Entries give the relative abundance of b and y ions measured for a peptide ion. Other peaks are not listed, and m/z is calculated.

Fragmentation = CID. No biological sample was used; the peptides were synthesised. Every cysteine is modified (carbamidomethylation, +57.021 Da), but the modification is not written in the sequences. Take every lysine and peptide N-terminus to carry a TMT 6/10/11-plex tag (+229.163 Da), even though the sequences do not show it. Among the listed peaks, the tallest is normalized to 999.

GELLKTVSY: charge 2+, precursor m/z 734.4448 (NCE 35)
287.192 30 b1
416.234 150 b2
500.334 310 b5++
529.318 250 b3
550.858 629 b6++
591.353 200 y8++
600.392 999 b7++
642.402 110 b4
643.908 539 b8++
826.487 150 y5
939.571 110 y6
999.660 30 b5
1052.655 140 y7
1181.698 30 y8

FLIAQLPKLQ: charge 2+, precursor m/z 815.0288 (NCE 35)
377.239 250 b1
490.323 440 b2
570.371 20 y8++
603.407 480 b3
617.418 30 y3
626.913 30 y9++
674.444 320 b4
685.452 789 b8++
714.471 859 y4
741.994 999 b9++
802.502 360 b5
827.555 240 y5
915.586 509 b6
955.614 160 y6
1026.651 460 y7
1139.735 200 y8
1252.819 110 y9
1369.897 10 b8
1482.981 20 b9

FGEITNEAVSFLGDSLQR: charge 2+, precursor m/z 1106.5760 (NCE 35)
377.239 130 b1
416.262 30 y3
434.260 130 b2
503.294 999 y4
561.301 20 y10++
563.303 579 b3
618.321 50 y5
661.341 10 y12++
675.342 230 y6
676.387 320 b4
718.362 10 y13++
777.434 180 b5
788.426 140 y7
889.950 30 y16++
891.477 210 b6
918.460 100 y17++
935.495 130 y8
1020.520 589 b7
1022.527 519 y9
1091.557 370 b8
1121.595 120 y10
1190.625 490 b9
1192.632 470 y11
1277.657 150 b10
1321.675 110 y12
1424.726 60 b11
1435.718 120 y13
1536.765 410 y14
1537.810 500 b12
1594.831 80 b13
1649.849 170 y15
1709.858 629 b14
1778.892 50 y16
1796.890 30 b15
1835.913 180 y17
1909.974 20 b16

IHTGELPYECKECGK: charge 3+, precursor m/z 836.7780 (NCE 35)
343.254 170 b1
376.276 80 y1
384.216 20 b5++
433.297 50 y2
480.313 150 b2
540.318 40 y5++
570.816 20 b8++
581.361 50 b3
593.328 140 y3
620.333 350 y6++
638.382 40 b4
684.854 50 y7++
722.370 160 y4
766.386 40 y8++
767.425 250 b5
814.912 729 y9++
871.455 330 y10++
880.509 250 b6
893.982 90 b11++
935.976 110 y11++
958.503 160 b12++
964.487 370 y12++
977.562 20 b7
1015.010 569 y13++
1038.518 30 b13++
1067.029 80 b14++
1079.628 40 y5
1083.540 999 y14++
1140.625 230 b8
1239.659 60 y6
1269.668 80 b9
1368.702 20 y7
1531.765 20 y8
1628.818 100 y9

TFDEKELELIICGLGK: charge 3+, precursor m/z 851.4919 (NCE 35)
331.218 30 b1
376.276 90 y1
382.220 20 y5++
433.297 360 y2
478.286 10 b2
540.310 40 b5++
546.381 170 y3
593.313 330 b3
603.403 470 y4
604.832 250 b6++
661.374 200 b7++
722.356 60 b4
725.895 839 b8++
763.433 689 y5
782.437 999 b9++
838.979 819 b10++
876.517 609 y6
895.521 879 b11++
916.060 110 y12++
975.537 410 b12++
980.581 450 y13++
989.602 220 y7
1004.047 330 b13++
1038.095 40 y14++
1060.589 400 b14++
1089.100 150 b15++
1102.686 140 y8
1111.629 70 y15++
1208.656 20 b6
1231.728 60 y9
1344.812 30 y10
1450.783 30 b8
1473.855 40 y11
1563.867 40 b9
1676.951 30 b10
1790.035 20 b11

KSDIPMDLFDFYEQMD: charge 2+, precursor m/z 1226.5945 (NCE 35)
587.428 80 b1
674.460 40 b2
679.891 120 b8++
685.250 20 y5
753.426 110 b9++
789.487 999 b3
810.939 989 b10++
832.318 70 y6
884.473 260 b11++
902.571 500 b4
947.345 10 y7
966.005 330 b12++
999.624 20 b5
1030.526 310 b13++
1094.414 450 y8
1130.664 90 b6
1160.076 140 b15++
1207.498 20 y9
1245.691 490 b7
1358.775 120 b8
1505.844 140 b9
1550.618 150 y12
1620.871 240 b10
1663.702 90 y13
1767.939 80 b11
1931.002 40 b12

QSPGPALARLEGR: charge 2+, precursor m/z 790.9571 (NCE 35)
232.140 220 y2
358.229 440 b1
361.183 30 y3
445.261 589 b2
474.267 150 y4
520.304 20 y10++
542.314 50 b3
554.327 120 b9++
568.830 280 y11++
599.335 120 b4
610.869 50 b10++
612.346 270 y12++
630.368 40 y5
675.391 509 b11++
696.388 40 b5
701.405 100 y6
703.901 500 b12++
767.425 300 b6
814.489 30 y7
880.509 130 b7
885.526 10 y8
951.546 100 b8
982.579 60 y9
1039.601 60 y10
1107.647 210 b9
1136.653 310 y11
1220.731 40 b10
1223.686 140 y12
1349.774 999 b11
1406.795 230 b12

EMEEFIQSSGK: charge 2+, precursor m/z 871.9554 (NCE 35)
359.213 380 b1
376.276 160 y1
433.297 280 y2
490.253 280 b2
520.329 410 y3
562.811 20 y8++
607.361 829 y4
619.296 689 b3
735.420 699 y5
748.339 999 b4
848.504 699 y6
895.407 869 b5
995.572 669 y7
1008.491 769 b6
1124.615 539 y8
1136.550 569 b7
1223.582 180 b8
1253.657 270 y9
1310.614 80 b9
1367.635 90 b10
1384.698 390 y10

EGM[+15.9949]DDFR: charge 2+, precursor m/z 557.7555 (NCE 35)
175.119 16 y1
322.187 999 y2
359.213 16 b1
437.214 82 y3
678.297 82 b4
793.324 704 b5
940.392 16 b6

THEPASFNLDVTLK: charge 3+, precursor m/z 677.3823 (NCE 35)
331.218 10 b1
347.690 40 b4++
376.276 509 y1
383.208 70 b5++
426.724 30 b6++
468.277 70 b2
489.360 509 y2
500.258 60 b7++
557.280 829 b8++
589.853 40 y8++
590.407 999 y3
597.319 310 b3
613.822 529 b9++
689.476 330 y4
717.414 90 y11++
720.870 789 b11++
765.409 100 b5
771.393 659 b12++
781.935 10 y12++
804.503 460 y5
827.936 210 b13++
852.441 70 b6
917.587 100 y6
999.510 70 b7
1031.630 50 y7
1113.553 20 b8